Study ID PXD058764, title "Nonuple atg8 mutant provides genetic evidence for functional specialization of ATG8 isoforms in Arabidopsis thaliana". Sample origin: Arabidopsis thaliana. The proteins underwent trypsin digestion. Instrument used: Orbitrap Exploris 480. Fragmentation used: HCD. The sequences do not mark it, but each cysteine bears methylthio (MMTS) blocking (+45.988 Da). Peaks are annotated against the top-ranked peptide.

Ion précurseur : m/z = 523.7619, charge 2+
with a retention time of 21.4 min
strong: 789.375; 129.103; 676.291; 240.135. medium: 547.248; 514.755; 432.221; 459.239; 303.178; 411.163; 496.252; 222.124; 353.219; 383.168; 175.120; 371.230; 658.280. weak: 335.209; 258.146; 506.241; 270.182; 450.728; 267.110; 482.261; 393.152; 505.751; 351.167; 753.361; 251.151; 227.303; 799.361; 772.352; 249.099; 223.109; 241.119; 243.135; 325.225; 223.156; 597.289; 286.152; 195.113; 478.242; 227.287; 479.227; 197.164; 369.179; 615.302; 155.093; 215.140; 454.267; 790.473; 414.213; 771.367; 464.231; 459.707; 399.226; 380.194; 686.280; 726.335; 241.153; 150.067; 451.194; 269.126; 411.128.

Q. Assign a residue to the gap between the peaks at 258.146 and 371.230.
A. With a residue mass of 113.084, leucine or isoleucine (L/I) matches the gap of 113.084.

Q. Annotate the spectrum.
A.
| m/z | ion |
|---|---|
| 175.120 | y1 |
| 303.178 | y2 |
| 432.221 | y3 |
| 547.248 | y4 |
| 676.291 | y5 |
| 789.375 | y6 |
| 459.239 | y7++ |
| 258.146 | b2 |
| 371.230 | b3 |
| 615.302 | b5 |
| 286.152 | y2-NH3 |
| 414.213 | y3-H2O |
| 658.280 | y5-H2O |
| 771.367 | y6-H2O |
| 772.352 | y6-NH3 |
| 450.728 | y7-NH3++ |
| 240.135 | b2-H2O |
| 241.119 | b2-NH3 |
| 353.219 | b3-H2O |
| 482.261 | b4-H2O |
| 597.289 | b5-H2O |
| 726.335 | b6-H2O |
| 514.755 | prec-H2O++ |
| 215.140 | LE-CO internal |
| 243.135 | LE internal |

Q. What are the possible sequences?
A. EKLEDEQR
Probability: 0.90

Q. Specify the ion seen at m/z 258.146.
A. m/z 258.146 is due to b2, that is, the first 2 residues (EK), charge 1+.

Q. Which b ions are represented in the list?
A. b2, b3 and b5.

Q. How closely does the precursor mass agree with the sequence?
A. The theoretical m/z is 523.7593, which gives an error of +5.0 ppm.

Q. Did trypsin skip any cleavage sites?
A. After K2; 1 in total.